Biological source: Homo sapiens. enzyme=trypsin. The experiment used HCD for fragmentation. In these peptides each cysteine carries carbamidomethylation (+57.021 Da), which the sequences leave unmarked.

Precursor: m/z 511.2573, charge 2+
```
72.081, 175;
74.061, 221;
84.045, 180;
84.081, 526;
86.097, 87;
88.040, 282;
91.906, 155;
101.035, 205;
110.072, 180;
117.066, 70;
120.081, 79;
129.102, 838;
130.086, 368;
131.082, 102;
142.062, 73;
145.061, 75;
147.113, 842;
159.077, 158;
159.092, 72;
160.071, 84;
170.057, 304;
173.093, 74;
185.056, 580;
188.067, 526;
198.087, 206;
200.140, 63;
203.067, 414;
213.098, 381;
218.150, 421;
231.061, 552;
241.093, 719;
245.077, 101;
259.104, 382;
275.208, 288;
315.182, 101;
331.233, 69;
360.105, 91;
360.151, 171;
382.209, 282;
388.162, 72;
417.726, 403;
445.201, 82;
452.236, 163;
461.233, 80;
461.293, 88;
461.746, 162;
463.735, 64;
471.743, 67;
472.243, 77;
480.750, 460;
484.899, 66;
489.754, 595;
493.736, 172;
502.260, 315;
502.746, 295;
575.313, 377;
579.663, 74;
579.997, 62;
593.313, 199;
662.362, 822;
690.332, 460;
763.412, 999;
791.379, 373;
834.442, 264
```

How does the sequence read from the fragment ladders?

The precursor ion (m/z 511.2573, charge 2+) has a neutral mass of 1020.500 Da.

Take water plus a proton (19.018) as the start and read the y series from the C-terminus:
y1 147.113: +128.095 = K
y2 275.208: +128.095 = K
y(n) 662.362: +387.154 = a stretch of undetermined residues
y(n) 763.412: +101.050 = T
y(n) 834.442: +71.030 = A
Last y -> MH+ (whole peptide): 187.07 = a stretch of undetermined residues

b series, N-terminal residue first, counted from a proton (1.007):
b1 101.035: +100.028 = G with the terminal +43.01
b2 188.067: +87.032 = S
b3 259.104: +71.037 = A
b4 360.151: +101.047 = T

These singly charged ions give only part of the sequence: [+43.0058]-GSAT[387.154]KK.

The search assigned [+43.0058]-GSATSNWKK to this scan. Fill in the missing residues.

Gap 387.154 -> SNW (387.154)
Calculated mass 1020.499 Da; observed 1020.500 Da.

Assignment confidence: 0.99
Assignments: 147.113 [y1+], 275.208 [y2+], 662.362 [y5+], 763.412 [y6+], 382.209 [y6++], 834.442 [y7+], 417.726 [y7++], 101.035 [b1+], 188.067 [b2+], 259.104 [b3+], 360.151 [b4+], 129.102 [y1-H2O+], 130.086 [y1-NH3+], 452.236 [y8-H2O++], 170.057 [b2-H2O+], 241.093 [b3-H2O+], 160.071 [a2+], 502.746 [parent-NH3++], 131.082 [internal SA-CO], 159.077 [internal SA], 173.093 [internal AT], 315.182 [internal WK], 388.162 [internal SNW], 74.061 [imm(T)], 84.081 [imm(K-NH3)], 159.092 [imm(W)]